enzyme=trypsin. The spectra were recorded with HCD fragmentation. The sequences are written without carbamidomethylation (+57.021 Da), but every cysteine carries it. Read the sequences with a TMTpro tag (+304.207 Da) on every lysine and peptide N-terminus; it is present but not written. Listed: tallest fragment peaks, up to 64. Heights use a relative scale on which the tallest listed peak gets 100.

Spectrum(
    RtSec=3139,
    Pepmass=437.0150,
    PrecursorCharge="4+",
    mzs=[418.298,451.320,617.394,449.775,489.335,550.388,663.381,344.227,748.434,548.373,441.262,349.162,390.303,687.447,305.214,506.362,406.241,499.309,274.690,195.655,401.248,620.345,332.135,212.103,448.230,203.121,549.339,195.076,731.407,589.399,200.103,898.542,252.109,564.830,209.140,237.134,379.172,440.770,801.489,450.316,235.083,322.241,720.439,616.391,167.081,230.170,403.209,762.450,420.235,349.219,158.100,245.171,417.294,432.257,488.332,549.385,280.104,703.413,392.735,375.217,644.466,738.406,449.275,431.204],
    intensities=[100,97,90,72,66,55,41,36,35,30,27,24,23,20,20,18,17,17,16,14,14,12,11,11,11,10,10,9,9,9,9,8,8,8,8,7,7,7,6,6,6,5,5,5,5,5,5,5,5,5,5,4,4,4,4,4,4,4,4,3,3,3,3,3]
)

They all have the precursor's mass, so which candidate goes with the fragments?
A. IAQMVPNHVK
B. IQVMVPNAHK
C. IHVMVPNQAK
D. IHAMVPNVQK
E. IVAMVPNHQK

Candidate A: IAQMVPNHVK.

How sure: high, 99%
Annotated peaks: 418.298 is b1 | 451.320 is y1 | 617.394 is b3 | 449.775 is y5^2 | 489.335 is b2 | 550.388 is y2 | 344.227 is y3^2 | 748.434 is b4 | 441.262 is y5-NH3^2 | 349.162 is int(PNH) | 390.303 is a1 | 687.447 is y3 | 305.214 is tag ion | 499.309 is y6^2 | 401.248 is y4^2 | 620.345 is y8-NH3^2 | 212.103 is int(PN) | 448.230 is int(VPNH) | 731.407 is b4-NH3 | 589.399 is a3 | 200.103 is int(AQ) | 898.542 is y5 | 252.109 is int(NH) | 564.830 is y7^2 | 209.140 is int(HV-CO) | 237.134 is int(HV) | 801.489 is y4 | 720.439 is a4 | 392.735 is y4-NH3^2